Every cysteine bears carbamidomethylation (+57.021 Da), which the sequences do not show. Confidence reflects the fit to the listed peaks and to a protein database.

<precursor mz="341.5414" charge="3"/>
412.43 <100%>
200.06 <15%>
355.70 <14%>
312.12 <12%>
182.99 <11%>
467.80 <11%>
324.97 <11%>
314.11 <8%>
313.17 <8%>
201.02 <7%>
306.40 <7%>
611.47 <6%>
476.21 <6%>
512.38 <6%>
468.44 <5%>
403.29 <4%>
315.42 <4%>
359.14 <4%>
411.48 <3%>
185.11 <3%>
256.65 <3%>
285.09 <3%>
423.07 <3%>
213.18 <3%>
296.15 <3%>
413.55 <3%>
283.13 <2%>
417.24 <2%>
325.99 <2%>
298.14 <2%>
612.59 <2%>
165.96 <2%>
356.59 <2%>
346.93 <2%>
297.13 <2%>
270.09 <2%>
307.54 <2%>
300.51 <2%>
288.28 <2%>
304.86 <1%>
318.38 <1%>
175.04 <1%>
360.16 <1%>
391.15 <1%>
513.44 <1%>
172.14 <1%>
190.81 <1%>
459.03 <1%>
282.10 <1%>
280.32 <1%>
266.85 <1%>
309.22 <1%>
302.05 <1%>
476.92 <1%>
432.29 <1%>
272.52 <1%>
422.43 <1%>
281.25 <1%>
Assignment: AQLVVTVHR
How sure: firm
Molecular formula: C45H79N15O12
Calculated monoisotopic mass: 1021.6033 Da
Mass error: -0.9 ppm
Intensity explained: 52%
Bonds covered: 5 of 8
Protein's organism: Gallus gallus
Precursor neutral mass: 1021.602 Da
Order taken from the database: A1-Q2, T6-V7, H8-R9
Peak assignments: {"200.06": "b2", "306.40": "y5^2+", "312.12": "y2", "355.70": "y6^2+", "412.43": "y7^2+ or b4", "512.38": "y4", "513.44": "y4 isotope", "611.47": "y5"}

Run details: The biological material was derived from Gallus gallus. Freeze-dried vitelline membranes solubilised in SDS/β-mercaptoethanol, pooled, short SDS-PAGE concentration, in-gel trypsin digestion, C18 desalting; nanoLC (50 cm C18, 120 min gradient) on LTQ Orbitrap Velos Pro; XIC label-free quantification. The sample: strain: Lohmann Tradition laying hens; material: egg vitelline membrane; time: 28 days storage; treatment: storage at 4 °C. Protease for the digest: trypsin. The measurements were made on LTQ Orbitrap Velos. Fragments were measured at unit resolution, so match them within 0.5 m/z.